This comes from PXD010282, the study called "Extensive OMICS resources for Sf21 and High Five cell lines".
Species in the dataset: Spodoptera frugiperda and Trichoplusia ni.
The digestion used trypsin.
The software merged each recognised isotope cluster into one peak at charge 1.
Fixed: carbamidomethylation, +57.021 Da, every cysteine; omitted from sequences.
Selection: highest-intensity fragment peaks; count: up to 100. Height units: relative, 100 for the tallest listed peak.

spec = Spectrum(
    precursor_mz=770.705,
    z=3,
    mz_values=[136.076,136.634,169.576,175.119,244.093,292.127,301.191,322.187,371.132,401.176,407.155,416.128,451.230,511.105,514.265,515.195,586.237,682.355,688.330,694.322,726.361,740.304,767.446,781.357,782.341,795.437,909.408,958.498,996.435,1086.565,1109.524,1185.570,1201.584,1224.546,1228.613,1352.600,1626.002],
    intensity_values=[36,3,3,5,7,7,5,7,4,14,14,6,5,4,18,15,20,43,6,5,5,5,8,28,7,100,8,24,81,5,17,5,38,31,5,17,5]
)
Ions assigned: 175.119 y1, 322.187 y2, 451.230 y3, 694.322 y5, 781.357 y6, 909.408 y7, 996.435 y8, 1109.524 y9, 1224.546 y10, 1352.600 y11, 401.176 b3, 514.265 b4, 682.355 b6, 795.437 b7, 958.498 b8, 1086.565 b9, 1201.584 b10, 767.446 a7, 244.093 internal-QD, 292.127 internal-YQ, 407.155 internal-YQD, 688.330 internal-PALYQD, 136.076 Imm-Y
Possible identities: {"REDIPALYQDLSQSQDEFR": "99%"}
PTMs: none
Molecular formula: C99H152N28O36
Matched intensity: 85%
Cleavages seen: 14 of 18
Observed mass: 2309.093 Da
Residues the ladder does not order: R1-D3, P5-A6, Q15-D16